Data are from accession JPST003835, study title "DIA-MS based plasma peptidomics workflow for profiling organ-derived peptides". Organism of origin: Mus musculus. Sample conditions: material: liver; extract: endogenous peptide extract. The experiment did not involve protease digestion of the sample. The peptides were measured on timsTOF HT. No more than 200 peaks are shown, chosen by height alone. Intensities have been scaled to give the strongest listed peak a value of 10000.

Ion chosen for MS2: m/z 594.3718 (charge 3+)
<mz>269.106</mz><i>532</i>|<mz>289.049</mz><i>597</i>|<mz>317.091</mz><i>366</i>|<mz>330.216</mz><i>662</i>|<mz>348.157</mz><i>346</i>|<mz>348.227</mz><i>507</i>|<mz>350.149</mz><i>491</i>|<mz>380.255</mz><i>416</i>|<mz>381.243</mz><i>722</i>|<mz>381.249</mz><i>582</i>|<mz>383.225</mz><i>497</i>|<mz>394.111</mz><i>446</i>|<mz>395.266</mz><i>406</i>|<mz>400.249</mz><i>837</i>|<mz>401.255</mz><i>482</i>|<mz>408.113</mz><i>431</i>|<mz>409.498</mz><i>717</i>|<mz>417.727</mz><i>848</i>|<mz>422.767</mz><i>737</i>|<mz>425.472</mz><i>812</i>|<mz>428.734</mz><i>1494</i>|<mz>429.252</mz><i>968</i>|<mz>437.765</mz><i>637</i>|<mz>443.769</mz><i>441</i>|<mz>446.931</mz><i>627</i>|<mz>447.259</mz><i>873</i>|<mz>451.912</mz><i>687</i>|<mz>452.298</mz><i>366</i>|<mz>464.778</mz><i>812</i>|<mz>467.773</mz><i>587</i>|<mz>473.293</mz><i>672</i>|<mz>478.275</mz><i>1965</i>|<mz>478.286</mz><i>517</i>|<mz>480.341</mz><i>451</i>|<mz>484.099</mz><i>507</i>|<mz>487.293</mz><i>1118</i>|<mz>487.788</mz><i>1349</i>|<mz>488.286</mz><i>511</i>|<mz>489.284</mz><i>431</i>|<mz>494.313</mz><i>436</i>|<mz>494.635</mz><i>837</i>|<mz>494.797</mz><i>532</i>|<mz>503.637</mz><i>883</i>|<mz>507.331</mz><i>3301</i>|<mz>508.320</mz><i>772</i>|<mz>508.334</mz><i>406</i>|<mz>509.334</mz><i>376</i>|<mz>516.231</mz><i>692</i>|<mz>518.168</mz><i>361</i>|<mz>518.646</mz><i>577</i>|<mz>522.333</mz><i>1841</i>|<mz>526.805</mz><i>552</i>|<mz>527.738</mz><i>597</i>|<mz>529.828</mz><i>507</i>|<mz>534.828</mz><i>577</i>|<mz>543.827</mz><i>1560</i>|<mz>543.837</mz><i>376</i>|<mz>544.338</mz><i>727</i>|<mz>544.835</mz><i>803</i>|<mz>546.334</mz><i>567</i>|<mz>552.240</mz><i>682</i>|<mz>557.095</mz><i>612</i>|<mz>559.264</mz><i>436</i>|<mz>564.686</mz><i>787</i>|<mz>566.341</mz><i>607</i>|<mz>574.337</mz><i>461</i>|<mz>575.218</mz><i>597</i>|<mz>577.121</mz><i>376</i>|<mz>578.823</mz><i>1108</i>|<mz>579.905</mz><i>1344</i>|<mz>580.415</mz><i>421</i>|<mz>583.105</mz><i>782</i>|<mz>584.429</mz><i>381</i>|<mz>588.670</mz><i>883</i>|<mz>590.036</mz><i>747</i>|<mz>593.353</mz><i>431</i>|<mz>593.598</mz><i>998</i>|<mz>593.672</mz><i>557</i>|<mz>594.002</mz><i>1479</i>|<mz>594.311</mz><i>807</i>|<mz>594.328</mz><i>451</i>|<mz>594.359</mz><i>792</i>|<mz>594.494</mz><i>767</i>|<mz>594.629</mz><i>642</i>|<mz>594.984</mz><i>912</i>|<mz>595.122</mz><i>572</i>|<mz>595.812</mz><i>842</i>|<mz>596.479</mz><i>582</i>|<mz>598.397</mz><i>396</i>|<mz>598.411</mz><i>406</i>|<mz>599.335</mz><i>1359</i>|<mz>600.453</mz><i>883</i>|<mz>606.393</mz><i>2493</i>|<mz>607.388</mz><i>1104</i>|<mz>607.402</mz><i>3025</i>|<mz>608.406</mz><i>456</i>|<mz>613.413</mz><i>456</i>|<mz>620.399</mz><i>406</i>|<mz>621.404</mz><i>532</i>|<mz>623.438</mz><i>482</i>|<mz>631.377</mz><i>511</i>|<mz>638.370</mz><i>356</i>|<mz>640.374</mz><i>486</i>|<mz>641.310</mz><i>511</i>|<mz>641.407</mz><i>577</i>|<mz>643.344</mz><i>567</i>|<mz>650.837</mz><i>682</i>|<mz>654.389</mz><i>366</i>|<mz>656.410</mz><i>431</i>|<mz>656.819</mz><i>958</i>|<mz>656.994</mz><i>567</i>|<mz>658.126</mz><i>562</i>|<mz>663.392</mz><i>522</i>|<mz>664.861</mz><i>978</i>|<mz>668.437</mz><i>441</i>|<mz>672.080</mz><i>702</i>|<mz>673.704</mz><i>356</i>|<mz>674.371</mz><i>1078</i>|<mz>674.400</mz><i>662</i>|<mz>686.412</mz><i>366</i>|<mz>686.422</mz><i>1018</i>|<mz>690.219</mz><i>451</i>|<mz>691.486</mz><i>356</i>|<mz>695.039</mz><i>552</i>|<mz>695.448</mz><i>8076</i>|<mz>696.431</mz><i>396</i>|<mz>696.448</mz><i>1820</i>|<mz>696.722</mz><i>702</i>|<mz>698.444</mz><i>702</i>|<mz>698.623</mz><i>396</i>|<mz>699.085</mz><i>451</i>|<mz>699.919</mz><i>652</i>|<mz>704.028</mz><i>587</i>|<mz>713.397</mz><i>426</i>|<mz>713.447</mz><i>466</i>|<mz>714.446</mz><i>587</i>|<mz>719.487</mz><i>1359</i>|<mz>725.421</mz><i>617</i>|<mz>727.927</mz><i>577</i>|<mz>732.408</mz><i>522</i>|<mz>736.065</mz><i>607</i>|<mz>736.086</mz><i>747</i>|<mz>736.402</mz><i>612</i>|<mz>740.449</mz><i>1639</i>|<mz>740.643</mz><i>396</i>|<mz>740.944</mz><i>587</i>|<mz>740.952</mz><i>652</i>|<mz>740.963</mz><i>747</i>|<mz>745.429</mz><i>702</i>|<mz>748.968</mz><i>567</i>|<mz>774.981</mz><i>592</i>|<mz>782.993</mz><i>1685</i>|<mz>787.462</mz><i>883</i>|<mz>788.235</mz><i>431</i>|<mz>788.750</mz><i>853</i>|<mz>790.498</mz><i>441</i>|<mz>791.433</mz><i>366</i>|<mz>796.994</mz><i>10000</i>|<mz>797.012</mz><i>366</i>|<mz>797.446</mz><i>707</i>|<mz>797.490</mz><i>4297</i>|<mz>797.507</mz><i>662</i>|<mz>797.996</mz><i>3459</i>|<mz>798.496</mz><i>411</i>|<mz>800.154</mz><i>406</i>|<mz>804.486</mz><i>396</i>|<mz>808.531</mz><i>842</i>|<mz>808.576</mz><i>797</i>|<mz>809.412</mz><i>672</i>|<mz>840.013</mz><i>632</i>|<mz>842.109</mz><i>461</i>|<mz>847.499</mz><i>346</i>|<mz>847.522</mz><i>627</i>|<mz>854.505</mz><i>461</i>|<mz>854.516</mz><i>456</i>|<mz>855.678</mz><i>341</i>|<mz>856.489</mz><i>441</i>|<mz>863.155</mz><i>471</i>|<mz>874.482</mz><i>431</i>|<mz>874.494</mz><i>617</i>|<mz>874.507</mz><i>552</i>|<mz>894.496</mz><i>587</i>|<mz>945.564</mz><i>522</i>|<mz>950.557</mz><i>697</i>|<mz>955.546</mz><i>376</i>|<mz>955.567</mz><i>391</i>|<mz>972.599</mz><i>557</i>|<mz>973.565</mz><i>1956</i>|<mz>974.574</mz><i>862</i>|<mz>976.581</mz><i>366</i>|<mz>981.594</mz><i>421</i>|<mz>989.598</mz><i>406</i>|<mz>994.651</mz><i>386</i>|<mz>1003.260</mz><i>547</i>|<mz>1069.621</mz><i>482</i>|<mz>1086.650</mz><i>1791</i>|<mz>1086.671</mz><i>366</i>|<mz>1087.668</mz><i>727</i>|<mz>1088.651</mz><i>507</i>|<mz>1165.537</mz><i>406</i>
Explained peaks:
m/z 796.994: b16^2
m/z 695.448: y7
m/z 797.490: b16^2 13C
m/z 797.996: b16^2 13C2
m/z 507.331: int PKPAL
m/z 478.275: b10-H2O^2
m/z 973.565: b10
m/z 696.448: y7 13C
m/z 1086.650: b11
m/z 740.449: b15^2
m/z 543.827: b11^2
m/z 487.293: b10^2
m/z 686.422: b7
m/z 787.462: b8
m/z 974.574: b10 13C
m/z 808.531: y8
m/z 740.952: b15^2 13C
m/z 874.494: b9
m/z 381.249: int PALV
m/z 534.828: b11-H2O^2
m/z 348.227: y7^2
m/z 1069.621: b11-NH3
m/z 856.489: b9-H2O
m/z 656.410: b13^2
m/z 798.496: b16^2 13C3
m/z 508.334: int PKPAL 13C
m/z 598.397: y6
m/z 696.431: b14-NH3^2
m/z 955.567: b10-H2O
Best hit: KGKGTTITSVLPKPALVA (0.90)
Modified residues: none
Formula: C81H145N21O23
Theoretical neutral mass: 1780.0822 Da
Explained intensity: 31%
Bond coverage: 9 of 17
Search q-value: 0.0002
Observed mass: 1780.094 Da